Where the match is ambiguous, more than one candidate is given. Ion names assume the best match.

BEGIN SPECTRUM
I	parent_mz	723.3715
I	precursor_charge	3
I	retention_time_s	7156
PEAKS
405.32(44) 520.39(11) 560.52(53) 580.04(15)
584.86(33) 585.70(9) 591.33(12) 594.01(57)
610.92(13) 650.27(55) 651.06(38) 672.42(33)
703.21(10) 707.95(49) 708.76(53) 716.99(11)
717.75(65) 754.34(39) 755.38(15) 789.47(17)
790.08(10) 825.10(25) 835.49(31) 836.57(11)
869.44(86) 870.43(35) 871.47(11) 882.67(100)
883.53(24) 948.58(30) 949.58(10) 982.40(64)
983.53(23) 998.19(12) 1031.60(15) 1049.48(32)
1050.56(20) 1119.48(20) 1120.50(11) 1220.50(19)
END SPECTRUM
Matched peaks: y(3)+ at 405.32, y(4)+ at 520.39, y(5)+ at 591.33, y(6)+ at 754.34, y(7)+ at 869.44, y(8)+ at 982.40, y(9)+ at 1119.48, y(9)++ at 560.52, y(10)+ at 1220.50, y(10)++ at 610.92, b(4)+ at 672.42, b(5)+ at 835.49, b(6)+ at 948.58, b(7)+ at 1049.48, b(8)++ at 594.01, b(9)++ at 650.27, b(10)++ at 707.95, b(12)++ at 825.10, b(13)++ at 882.67, b(7)-H2O+ at 1031.60, b(8)-H2O++ at 584.86, b(11)++ or y(13)-H2O++ at 789.47, precursor-H2O+++ at 717.75, y(6)+ isotope at 755.38, b(5)+ isotope at 836.57, y(7)+ isotope at 870.43, b(6)+ isotope at 949.58, y(8)+ isotope at 983.53, b(7)+ isotope at 1050.56, y(9)+ isotope at 1120.50
Assignment: [TMT6plex]-ETLVYLTHLDYADTER
Assignment confidence: very strong
Close rivals: none
Error: -3.4 ppm; Bonds covered: 10 of 15; Order not fixed by the main ion series: E1-V4, T14-R16

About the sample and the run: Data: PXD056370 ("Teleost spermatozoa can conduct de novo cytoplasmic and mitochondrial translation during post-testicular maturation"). Sample species: Sparus aurata. FACS-isolated cells or sperm lysed in SDS; FASP tryptic digestion; TMT 6-plex (whole cell) or 10-plex (nuclear) labelling; SCX or high-pH RP fractionation; nanoLC-MS/MS on LTQ-Orbitrap XL (CID/HCD) or Orbitrap Fusion Lumos (SPS-MS3). The enzyme used for digestion was trypsin. The technique used to fragment the peptides was CID. MS2 resolution: low (0.5 m/z tolerance).